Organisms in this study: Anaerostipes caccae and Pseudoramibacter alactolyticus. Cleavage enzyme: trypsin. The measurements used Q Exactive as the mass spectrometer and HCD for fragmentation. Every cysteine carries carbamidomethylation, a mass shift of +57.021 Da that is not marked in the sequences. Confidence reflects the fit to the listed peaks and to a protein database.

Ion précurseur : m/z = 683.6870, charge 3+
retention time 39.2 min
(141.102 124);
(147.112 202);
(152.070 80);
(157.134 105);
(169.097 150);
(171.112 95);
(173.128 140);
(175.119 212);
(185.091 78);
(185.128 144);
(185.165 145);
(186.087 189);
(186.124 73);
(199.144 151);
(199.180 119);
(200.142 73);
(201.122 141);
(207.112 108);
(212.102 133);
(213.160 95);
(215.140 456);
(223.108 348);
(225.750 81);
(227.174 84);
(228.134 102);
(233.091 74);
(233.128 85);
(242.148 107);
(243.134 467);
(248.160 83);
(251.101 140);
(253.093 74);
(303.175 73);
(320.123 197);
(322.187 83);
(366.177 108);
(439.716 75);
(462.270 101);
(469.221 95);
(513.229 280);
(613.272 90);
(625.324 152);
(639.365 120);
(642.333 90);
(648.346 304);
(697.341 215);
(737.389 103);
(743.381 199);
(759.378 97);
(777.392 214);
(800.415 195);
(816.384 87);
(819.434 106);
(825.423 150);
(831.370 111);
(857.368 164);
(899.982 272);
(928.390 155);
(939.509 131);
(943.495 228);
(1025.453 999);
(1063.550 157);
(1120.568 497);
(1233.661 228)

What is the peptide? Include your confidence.
YSSLIDHLGTGKEWSLSR (confident, 99%)

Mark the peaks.
175.119 (y1) | 223.108 (a2) | 233.091 (b2-H2O) | 251.101 (b2) | 320.123 (b3-H2O) | 366.177 (int. IDH) | 462.270 (y4) | 648.346 (y5) | 743.381 (y13²⁺) | 759.378 (y6-H2O) | 777.392 (y6) | 816.384 (b7) | 899.982 (y16²⁺) | 943.495 (y17²⁺) | 1063.550 (y9) | 1120.568 (y10) | 1233.661 (y11)

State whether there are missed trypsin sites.
n = 1; after K12.

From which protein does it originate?
Glucose-1-phosphate adenylyltransferase, GlgD subunit (glgD, E6MEA3, Pseudoramibacter alactolyticus), residues 62 to 79.

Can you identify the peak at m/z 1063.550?
mz=1063.550; ion=y9; description=the last 9 residues (TGKEWSLSR), charge 1+